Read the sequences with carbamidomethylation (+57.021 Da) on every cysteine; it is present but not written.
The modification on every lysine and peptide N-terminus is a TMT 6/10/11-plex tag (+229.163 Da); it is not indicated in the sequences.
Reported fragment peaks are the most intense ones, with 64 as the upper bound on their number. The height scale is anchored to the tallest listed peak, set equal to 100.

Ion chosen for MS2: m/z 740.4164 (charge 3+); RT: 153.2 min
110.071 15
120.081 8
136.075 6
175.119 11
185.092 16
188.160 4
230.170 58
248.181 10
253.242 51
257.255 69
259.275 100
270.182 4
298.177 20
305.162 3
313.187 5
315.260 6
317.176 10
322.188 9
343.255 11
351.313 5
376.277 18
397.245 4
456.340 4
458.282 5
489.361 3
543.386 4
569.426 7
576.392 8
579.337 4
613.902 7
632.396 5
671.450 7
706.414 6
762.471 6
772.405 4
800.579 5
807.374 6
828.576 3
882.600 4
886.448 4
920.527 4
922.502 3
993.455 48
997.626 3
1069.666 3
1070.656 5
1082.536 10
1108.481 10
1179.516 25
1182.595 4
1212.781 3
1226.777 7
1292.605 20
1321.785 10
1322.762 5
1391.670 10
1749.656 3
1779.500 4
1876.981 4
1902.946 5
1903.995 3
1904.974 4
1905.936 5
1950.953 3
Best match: LKQVIADWNNQEFR
Confidence in the match: secure, 99%
Calculated monoisotopic mass: 2218.2264 Da
Precursor mass error: +0.4 ppm
Intensity explained: 34%
Cleavages seen: 9 of 13
Species: Mytilus galloprovincialis
Precursor neutral mass: 2218.227 Da
Residues whose order the peaks leave open: K2-Q3, N9-E12
Peaks accounted for:
175.119 → y1
322.188 → y2
807.374 → y6
993.455 → y7
1108.481 → y8
1179.516 → y9
1292.605 → y10
1391.670 → y11
1876.981 → y13
343.255 → b1
828.576 → b3
1226.777 → b7
613.902 → b7 2+
305.162 → y2-NH3
315.260 → a1
800.579 → a3
120.081 → immonium F
230.170 → cleaved tag

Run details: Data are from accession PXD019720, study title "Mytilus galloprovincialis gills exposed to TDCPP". Sample origin: Mytilus galloprovincialis. The digestion used trypsin. The instrument was LTQ Orbitrap Elite.